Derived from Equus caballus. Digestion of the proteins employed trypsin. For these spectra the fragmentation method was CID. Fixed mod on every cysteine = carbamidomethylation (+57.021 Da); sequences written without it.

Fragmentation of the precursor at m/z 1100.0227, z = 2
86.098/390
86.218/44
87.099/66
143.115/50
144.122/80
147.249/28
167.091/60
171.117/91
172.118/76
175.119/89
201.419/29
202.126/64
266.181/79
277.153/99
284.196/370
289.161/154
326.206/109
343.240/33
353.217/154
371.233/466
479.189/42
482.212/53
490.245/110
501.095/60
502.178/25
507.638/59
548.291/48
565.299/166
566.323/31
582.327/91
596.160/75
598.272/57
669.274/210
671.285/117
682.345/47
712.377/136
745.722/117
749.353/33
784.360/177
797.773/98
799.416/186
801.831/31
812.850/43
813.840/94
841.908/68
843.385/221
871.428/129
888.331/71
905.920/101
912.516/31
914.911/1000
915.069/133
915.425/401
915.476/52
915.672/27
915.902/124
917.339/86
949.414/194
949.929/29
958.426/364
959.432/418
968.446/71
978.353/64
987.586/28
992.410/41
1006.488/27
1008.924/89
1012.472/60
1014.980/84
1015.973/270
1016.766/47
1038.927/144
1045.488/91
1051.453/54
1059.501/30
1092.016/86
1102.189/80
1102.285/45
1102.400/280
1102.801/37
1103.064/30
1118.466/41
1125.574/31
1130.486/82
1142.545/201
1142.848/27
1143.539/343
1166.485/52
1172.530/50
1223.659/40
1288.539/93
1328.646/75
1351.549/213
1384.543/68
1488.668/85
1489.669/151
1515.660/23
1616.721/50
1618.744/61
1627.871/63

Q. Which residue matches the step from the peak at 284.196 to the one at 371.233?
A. The spacing of 87.037 matches serine (S), whose residue mass is 87.032.

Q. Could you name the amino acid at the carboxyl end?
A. R = arginine.

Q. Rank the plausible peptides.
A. AVISPGGECSVDDLSFYINR (very strong, 99%)

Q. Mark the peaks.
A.
175.119  y1
289.161  y2
565.299  y4
712.377  y5
799.416  y6
1142.545  y9
1328.646  y11
1488.668  y12
914.911  y16^2
1014.980  y18^2
284.196  b3
371.233  b4
582.327  b7
958.426  b10
1172.530  b12
548.291  y4-NH3
905.920  y16-H2O^2
949.414  y17-H2O^2
949.929  y17-NH3^2
266.181  b3-H2O
353.217  b4-H2O
1616.721  b16-H2O
143.115  a2
277.153  int. YI
86.098  immonium L/I
959.432  b10 13C
1489.669  y12 13C

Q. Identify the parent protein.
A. A-kinase anchoring protein 4 (AKAP4, F6Y5Z4), residues 196 to 215.

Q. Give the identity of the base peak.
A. At m/z 914.911 the ion is y16^2, which denotes the last 16 residues (PGGECSVDDLSFYINR), charge 2+.

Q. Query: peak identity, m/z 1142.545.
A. The annotation at m/z 1142.545 is y9, which stands for the last 9 residues (DDLSFYINR), charge 1+.